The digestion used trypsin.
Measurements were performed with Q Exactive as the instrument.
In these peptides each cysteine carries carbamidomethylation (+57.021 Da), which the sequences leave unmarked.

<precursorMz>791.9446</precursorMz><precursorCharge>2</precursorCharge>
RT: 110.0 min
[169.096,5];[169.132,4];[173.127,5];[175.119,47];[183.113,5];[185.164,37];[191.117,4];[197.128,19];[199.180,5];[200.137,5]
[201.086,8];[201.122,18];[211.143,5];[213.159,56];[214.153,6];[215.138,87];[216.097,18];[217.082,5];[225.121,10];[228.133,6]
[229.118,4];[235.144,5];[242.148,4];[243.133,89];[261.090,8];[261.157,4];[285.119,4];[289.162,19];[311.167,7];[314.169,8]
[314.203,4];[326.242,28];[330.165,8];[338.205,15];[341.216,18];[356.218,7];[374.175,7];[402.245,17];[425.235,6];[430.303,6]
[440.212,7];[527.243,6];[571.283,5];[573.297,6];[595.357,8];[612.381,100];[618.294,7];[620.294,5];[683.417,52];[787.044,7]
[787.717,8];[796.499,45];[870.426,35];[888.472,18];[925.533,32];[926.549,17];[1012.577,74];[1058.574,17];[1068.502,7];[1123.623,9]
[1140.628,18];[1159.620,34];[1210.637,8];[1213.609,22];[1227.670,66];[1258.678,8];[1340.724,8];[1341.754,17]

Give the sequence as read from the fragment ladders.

Since the precursor at m/z 791.9446 has charge 2+, its neutral mass is 1581.875 Da.

y ladder, read from the C-terminal end, beginning with water plus a proton (19.018):
y1 175.119: +156.101 = R
y2 289.162: +114.043 = N
y3 402.245: +113.083 = L/I
y5 612.381: +210.136 = maybe L/I + P; order not shown
y6 683.417: +71.036 = A
y7 796.499: +113.082 = L/I
y8 925.533: +129.034 = E
y9 1012.577: +87.044 = S
y10 1140.628: +128.051 = Q
y11 1227.670: +87.042 = S
Last y -> MH+ (whole peptide): 355.21 = a gap (residues unknown)

b series, read from the N-terminus, starting from a proton (1.007):
b2 243.133: +242.126 = maybe E + L/I, or K + N; order not shown
b3 356.218: +113.085 = L/I

From these steps alone: (242.126 Da)LSQSELA(210.136 Da)LNR. Mass does not tell L from I, so L stands for either.

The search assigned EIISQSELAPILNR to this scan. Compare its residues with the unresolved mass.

The gap of 242.126 is EI, calculated 242.127.
The gap of 210.136 is PI, calculated 210.137.
Total: 1581.873 Da calculated, 1581.875 Da from the precursor.

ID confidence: 0.99
Fragment matches: 175.119 [y1]; 289.162 [y2]; 402.245 [y3]; 612.381 [y5]; 683.417 [y6]; 796.499 [y7]; 925.533 [y8]; 1012.577 [y9]; 1140.628 [y10]; 1227.670 [y11]; 243.133 [b2]; 356.218 [b3]; 595.357 [y5-NH3]; 1210.637 [y11-NH3]; 225.121 [b2-H2O]; 338.205 [b3-H2O]; 425.235 [b4-H2O]; 215.138 [a2]; 169.096 [int(AP)]; 173.127 [int(IS-CO)]; 183.113 [int(IS-H2O)]; 200.137 [int(LN-CO)]; 201.122 [int(IS)]; 211.143 [int(PI)]; 216.097 [int(SQ)]; 217.082 [int(SE)]; 228.133 [int(LN)]; 314.169 [int(ELA)]; 330.165 [int(SEL)]; 341.216 [int(ILN)]